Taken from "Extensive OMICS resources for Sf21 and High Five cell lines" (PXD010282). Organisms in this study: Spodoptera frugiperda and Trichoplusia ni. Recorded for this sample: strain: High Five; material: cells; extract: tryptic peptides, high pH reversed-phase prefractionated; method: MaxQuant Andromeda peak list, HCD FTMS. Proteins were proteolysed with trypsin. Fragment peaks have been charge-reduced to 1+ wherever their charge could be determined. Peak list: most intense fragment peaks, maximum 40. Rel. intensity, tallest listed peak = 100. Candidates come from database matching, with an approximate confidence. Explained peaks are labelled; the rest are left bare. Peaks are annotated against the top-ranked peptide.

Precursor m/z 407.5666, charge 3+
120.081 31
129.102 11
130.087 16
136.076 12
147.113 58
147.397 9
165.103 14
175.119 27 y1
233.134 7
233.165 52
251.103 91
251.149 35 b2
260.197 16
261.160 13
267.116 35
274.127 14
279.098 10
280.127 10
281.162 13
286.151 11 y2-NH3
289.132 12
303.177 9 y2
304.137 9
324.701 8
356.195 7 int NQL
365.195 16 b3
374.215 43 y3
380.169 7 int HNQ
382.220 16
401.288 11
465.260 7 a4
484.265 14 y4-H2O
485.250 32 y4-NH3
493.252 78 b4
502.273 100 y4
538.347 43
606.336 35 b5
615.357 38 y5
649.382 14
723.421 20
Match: LHNQLLQAQR, 0.99
Modifications: none
Chemical formula: C52H89N19O15
Monoisotopic mass: 1219.6786 Da
Error: -0.5 ppm
Cleavages seen: 8 of 9
Neutral mass: 1219.678 Da
Stretches of unproven order: L1-H2